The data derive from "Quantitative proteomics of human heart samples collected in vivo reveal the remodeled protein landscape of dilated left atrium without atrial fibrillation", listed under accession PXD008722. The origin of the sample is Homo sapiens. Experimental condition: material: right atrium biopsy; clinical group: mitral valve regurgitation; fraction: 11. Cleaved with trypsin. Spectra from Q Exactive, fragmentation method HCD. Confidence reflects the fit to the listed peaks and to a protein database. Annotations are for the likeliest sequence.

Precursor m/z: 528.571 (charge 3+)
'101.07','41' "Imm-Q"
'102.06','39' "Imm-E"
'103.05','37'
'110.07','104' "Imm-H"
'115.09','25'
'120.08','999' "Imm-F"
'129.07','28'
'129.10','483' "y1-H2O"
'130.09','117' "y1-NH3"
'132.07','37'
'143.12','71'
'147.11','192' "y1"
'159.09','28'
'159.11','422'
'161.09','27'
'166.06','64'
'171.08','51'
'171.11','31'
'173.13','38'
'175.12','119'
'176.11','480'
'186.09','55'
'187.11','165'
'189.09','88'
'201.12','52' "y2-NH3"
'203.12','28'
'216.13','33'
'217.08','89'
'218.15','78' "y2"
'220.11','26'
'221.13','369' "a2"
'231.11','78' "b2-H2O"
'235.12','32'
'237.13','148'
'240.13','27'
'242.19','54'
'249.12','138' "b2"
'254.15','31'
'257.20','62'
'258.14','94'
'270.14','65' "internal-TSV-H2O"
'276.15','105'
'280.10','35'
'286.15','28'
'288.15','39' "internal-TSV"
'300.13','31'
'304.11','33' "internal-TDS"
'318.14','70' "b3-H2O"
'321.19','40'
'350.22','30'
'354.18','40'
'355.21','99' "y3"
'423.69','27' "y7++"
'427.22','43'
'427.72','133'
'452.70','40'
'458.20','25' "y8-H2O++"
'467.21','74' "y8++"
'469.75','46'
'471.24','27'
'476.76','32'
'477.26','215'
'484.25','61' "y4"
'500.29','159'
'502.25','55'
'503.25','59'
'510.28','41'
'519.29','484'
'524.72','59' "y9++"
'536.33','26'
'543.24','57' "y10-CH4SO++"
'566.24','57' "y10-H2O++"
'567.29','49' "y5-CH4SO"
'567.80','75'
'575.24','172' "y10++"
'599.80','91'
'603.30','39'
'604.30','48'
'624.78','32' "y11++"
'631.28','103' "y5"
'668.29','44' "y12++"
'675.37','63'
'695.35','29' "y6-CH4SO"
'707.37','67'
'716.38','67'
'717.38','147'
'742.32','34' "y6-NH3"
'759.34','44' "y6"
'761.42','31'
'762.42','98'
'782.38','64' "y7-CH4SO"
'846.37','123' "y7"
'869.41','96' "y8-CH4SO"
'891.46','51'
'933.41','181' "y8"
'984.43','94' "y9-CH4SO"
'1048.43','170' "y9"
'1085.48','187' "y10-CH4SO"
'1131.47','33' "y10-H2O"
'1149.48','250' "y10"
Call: FTSVTDSSQM[+15.9949]EHAK
Certainty: high
Other candidates: -
Calculated mass: 1582.6933 Da | Explained intensity: 51% | Bonds covered: 12 of 13 | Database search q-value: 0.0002 | Source protein: Nebulin-related-anchoring protein (NRAP, Q86VF7) | Taxon: Homo sapiens | Neutral mass: 1582.691 Da | Order not fixed by the main ion series: F1-T2